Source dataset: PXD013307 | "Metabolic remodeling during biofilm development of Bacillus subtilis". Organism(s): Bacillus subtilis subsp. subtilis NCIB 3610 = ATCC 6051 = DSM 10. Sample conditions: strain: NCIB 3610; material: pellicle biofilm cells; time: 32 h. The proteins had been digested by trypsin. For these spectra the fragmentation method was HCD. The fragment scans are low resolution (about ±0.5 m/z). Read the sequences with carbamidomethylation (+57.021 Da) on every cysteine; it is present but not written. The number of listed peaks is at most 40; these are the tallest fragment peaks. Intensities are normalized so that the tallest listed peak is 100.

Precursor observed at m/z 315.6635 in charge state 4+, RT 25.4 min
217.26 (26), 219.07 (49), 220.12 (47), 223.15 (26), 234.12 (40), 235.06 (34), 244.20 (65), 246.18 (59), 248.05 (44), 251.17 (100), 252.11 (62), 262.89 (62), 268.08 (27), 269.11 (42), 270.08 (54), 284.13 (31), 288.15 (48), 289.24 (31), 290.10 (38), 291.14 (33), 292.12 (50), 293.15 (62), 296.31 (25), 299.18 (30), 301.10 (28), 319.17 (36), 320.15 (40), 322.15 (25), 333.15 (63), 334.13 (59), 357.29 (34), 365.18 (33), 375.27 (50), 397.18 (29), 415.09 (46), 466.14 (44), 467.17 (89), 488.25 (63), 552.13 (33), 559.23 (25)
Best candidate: LHNYHWYVK
Estimated probability: 95%
Formula: C62H82N16O13; Calculated mass: 1258.6247 Da; Precursor error: +0.1 ppm; Explained intensity: 16%; From protein: General stress protein 20U (dps, P80879); Residues: 23-31; Organism: Bacillus subtilis; Stretches of unproven order: L1-H2, Y4-H5, W6-Y7, V8-K9
Peak assignments: y2 246.18; b2 251.17; b3 365.18; b5(2+) 333.15; a2 223.15